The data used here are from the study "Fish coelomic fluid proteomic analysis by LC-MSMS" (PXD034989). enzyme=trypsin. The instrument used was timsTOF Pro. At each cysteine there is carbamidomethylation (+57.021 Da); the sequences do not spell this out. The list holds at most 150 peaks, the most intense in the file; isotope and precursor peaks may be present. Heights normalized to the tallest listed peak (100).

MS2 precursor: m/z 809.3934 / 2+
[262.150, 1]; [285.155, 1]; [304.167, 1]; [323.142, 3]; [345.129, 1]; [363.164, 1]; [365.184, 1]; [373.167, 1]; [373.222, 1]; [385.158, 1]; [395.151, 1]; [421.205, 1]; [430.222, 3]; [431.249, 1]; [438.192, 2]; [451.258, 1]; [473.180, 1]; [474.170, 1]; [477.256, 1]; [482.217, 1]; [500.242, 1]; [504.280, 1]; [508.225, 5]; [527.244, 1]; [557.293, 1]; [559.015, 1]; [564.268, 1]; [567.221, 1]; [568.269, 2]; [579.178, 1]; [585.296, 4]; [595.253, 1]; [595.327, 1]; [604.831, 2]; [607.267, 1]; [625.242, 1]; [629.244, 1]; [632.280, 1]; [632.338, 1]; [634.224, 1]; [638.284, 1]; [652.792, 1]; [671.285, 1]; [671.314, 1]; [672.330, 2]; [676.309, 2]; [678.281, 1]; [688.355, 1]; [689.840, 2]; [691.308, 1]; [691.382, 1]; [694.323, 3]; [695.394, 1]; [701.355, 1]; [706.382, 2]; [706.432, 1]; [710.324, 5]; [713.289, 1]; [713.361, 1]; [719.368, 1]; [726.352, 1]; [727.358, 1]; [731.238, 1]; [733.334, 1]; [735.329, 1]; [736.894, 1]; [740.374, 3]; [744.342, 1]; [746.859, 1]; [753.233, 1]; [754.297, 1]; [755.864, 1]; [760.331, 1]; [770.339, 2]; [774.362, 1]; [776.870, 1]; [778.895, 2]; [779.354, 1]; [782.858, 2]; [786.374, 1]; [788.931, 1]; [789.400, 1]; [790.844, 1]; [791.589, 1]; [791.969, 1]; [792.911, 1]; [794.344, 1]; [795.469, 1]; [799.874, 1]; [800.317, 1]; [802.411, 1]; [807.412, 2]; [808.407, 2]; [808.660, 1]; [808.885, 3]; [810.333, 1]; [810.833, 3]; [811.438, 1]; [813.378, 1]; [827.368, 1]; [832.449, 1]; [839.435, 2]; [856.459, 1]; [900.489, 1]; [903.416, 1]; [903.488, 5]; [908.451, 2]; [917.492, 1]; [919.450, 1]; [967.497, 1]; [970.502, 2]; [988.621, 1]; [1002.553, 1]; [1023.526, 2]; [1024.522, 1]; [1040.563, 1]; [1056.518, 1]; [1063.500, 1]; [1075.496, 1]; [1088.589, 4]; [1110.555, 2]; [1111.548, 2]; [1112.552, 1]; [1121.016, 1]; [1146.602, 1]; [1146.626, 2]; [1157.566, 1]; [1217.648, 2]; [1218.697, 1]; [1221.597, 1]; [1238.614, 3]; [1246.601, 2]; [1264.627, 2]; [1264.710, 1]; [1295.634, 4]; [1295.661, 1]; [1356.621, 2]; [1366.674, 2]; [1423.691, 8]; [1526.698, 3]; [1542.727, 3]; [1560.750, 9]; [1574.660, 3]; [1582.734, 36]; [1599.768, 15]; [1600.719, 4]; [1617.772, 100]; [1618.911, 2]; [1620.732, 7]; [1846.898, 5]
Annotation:
y2	262.150
b4	323.142
b7	508.225
b8	595.253
b9-H2O	676.309
b9	694.323
y5	710.324
b10-H2O	789.400
y6-NH3	794.344
b10	807.412
b11	908.451
y8	1023.526
y8 M+1	1024.522
y9	1110.555
y9 M+1	1111.548
y9 M+2	1112.552
y11-NH3	1221.597
y11	1238.614
y12	1295.634
b14	1356.621
y13	1366.674
y14	1423.691
y15-H2O	1542.727
y15	1560.750
precursor	1617.772
Candidate: GHGAGGASVLTFWDSR (prob. 0.99)
Elemental formula: C71H104N22O22 | Matched intensity: 43% | Backbone bonds with an ion: 11 of 15 | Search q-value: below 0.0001 | Order not shown by the fragments: G6-A7, F12-D14, S15-R16